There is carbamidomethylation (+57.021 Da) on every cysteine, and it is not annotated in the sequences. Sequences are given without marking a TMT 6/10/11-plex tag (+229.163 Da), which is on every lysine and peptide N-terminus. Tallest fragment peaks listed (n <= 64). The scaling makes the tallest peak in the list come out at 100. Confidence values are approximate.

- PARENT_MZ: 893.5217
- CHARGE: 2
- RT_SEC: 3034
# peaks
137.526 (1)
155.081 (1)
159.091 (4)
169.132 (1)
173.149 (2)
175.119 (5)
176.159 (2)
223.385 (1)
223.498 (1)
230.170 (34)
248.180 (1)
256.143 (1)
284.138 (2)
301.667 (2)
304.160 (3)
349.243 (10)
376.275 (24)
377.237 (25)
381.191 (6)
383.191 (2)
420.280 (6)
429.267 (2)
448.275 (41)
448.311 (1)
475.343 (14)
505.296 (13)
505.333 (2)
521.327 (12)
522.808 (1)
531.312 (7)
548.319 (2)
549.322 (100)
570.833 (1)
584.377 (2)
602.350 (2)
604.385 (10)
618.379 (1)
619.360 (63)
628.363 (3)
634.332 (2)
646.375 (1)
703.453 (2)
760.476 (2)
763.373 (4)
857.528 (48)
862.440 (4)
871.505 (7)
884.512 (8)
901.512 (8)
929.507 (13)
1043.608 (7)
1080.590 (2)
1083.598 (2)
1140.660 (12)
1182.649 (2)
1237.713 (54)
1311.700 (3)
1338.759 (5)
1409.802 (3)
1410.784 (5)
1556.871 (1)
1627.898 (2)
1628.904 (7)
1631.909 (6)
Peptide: FATPPWPGVEVK, confident
Chemical formula: C81[13C]8H134N16[15N]2O20; Calculated mass: 1785.0231 Da; Explained intensity: 87%; Bonds covered: 11 of 11; Neutral mass: 1785.029 Da; Order not fixed by the main ion series: none
Marked peaks:
internal-PG	155.081
imm W	159.091
tag ion	230.170
internal-PW-CO	256.143
internal-PW	284.138
a1	349.243
y1	376.275
b1	377.237
internal-PPW	381.191
internal-PGVE	383.191
a2	420.280
y6(2+)	429.267
b2	448.275
y2	475.343
a3	521.327
b3-H2O	531.312
b3	549.322
y8(2+)	570.833
y3	604.385
a4	618.379
y9(2+)	619.360
b4-H2O	628.363
internal-PPWPGV	634.332
b4	646.375
y4	703.453
y5	760.476
y6	857.528
precursor-H2O(2+)	884.512
a6	901.512
b6	929.507
y7	1043.608
y8	1140.660
b9	1182.649
y9	1237.713
b10	1311.700
y10	1338.759
y11	1409.802

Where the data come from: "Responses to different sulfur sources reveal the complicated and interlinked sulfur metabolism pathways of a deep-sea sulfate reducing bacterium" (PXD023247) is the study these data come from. Organism of origin: Oceanidesulfovibrio marinus. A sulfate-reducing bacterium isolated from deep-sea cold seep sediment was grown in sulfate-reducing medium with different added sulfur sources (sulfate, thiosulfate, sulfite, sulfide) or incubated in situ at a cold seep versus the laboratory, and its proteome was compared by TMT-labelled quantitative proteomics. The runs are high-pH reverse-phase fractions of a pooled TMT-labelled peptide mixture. Sample conditions: run type: fraction series; strain: CS1; material: cells. Protease used: trypsin. The peptide ions were fragmented by HCD; the mass spectrometer was Q Exactive Plus.